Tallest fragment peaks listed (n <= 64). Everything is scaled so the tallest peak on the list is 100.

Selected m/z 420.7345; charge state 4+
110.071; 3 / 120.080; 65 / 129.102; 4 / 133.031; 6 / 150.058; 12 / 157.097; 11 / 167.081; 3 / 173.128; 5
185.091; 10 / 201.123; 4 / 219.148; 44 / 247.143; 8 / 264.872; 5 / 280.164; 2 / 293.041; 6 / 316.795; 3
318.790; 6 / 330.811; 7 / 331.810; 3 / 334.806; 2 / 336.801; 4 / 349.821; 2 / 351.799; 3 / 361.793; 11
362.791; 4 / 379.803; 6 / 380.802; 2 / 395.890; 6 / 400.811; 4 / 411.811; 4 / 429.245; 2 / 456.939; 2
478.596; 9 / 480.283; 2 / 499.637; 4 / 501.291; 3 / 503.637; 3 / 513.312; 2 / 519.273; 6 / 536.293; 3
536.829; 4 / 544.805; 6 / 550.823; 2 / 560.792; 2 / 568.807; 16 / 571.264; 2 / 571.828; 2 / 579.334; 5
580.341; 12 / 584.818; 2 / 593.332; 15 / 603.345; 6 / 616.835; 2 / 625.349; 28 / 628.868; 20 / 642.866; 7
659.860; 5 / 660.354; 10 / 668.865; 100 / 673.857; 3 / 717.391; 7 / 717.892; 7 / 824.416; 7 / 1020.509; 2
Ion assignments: y1 (150.058); y5 (571.264); y7 (824.416); y9 2+ (519.273); y10 2+ (568.807); y11 2+ (625.349); y12 2+ (668.865); y13 2+ (717.391); y13 3+ (478.596); b2 (247.143); y9-NH3 (1020.509); y11-NH3 2+ (616.835); y12-H2O 2+ (659.860); y12-NH3 2+ (660.354); a2 (219.148); internal-VG-CO (129.102); internal-VG (157.097); internal-PS-H2O (167.081); internal-SI-CO (173.128); internal-PS (185.091); internal-SI (201.123); immonium H (110.071); immonium F (120.080); y13 2+ M+1 (717.892)
Rank 1: VFPSIVGRPRHQGVM
Confidence: 99%
Mods: none
Theoretical neutral mass: 1678.9090 Da
Observed mass: 1678.909 Da

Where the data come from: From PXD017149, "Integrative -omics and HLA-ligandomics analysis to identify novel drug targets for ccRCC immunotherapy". Sample: Homo sapiens. The sample: material: tumor tissue; clinical group: clear cell renal cell carcinoma; extract: HLA class II peptides (Tü39 and L243 immunoprecipitation). The spectra come from peptides that were not subjected to protease digestion. Acquired on LTQ Orbitrap with HCD.